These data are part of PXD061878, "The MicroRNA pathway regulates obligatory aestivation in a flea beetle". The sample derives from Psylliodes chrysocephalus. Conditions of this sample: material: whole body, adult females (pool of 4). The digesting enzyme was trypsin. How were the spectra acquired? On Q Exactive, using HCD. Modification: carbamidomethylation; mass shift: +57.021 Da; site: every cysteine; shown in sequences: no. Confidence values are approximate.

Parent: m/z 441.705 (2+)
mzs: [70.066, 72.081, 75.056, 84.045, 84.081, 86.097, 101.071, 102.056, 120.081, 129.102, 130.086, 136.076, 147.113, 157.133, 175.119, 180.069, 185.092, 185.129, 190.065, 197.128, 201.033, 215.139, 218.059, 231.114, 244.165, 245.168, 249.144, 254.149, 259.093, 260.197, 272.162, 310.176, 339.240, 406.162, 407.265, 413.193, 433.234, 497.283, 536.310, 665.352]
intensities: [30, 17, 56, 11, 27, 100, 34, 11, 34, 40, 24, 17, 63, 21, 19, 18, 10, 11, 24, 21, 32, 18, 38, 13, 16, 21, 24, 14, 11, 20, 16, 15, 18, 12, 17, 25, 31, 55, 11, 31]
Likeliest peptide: GCEEFLK
Assignment confidence: secure, 99%
Other candidates: -
Modified residues: only the fixed ones
Molecular formula: C38H59N9O13S
Bond coverage: 6 of 6
Species: Psylliodes chrysocephalus
Order taken from the database: none
Ion assignments: 84.045 E-H2O immonium; 84.081 K-NH3 immonium; 86.097 L/I immonium; 102.056 E immonium; 120.081 F immonium; 129.102 y1-H2O; 130.086 y1-NH3; 147.113 y1; 190.065 a2; 218.059 b2; 260.197 y2; 406.162 internal EEF; 407.265 y3; 413.193 y6²⁺; 536.310 y4; 665.352 y5